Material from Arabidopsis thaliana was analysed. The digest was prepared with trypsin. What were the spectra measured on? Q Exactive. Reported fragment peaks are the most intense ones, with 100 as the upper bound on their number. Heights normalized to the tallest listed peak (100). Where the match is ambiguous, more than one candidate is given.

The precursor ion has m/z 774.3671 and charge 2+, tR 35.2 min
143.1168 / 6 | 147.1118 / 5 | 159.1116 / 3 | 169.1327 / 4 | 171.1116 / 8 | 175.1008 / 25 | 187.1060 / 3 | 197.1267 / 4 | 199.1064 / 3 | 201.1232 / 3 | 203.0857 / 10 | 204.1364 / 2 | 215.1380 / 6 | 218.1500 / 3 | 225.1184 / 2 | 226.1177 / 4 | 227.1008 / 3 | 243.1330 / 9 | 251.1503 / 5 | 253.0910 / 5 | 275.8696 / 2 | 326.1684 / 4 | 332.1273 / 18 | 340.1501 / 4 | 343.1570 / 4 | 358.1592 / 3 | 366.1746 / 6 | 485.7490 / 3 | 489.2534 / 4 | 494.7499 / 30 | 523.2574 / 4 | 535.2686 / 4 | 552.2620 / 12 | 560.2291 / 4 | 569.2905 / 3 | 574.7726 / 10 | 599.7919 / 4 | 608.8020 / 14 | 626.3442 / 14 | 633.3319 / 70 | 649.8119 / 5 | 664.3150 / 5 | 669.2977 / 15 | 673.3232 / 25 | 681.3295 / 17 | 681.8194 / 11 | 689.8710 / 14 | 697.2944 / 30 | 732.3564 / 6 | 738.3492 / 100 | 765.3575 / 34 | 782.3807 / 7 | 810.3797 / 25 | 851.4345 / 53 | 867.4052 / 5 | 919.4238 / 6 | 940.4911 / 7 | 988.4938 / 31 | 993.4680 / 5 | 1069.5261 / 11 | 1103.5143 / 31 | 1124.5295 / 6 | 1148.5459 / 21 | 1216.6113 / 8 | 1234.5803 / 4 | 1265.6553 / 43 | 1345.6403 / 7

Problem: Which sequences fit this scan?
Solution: AMELDHLGGTFGGSR (99%)

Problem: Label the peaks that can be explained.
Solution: {"738.3492": "y8", "851.4345": "y9", "765.3575": "p-H2O++", "1103.5143": "y11", "988.4938": "y10", "697.2944": "b6", "494.7499": "y10++", "810.3797": "b7", "673.3232": "y13++", "332.1273": "b3", "681.3295": "y7", "669.2977": "a6", "608.8020": "y12++", "552.2620": "y11++", "203.0857": "b2", "243.1330": "int EL", "1216.6113": "y12", "171.1116": "int LG", "782.3807": "a7", "1345.6403": "y13", "143.1168": "int LG-CO", "366.1746": "int LDH", "215.1380": "int EL-CO", "867.4052": "b8", "664.3150": "y7-NH3", "253.0910": "int DH", "251.1503": "int HL", "340.1501": "int ELD-H2O", "560.2291": "b5", "599.7919": "y12-H2O++", "523.2574": "y5", "485.7490": "y10-H2O++", "358.1592": "int ELD"}

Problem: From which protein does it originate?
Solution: Pre-mRNA-splicing factor 38 (PRP38, Q8LB54), residues 51 to 65; the same sequence is also encoded elsewhere (other genes: 1).

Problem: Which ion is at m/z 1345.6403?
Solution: m/z 1345.6403 is identified as y13, representing the last 13 residues (ELDHLGGTFGGSR), charge 1+.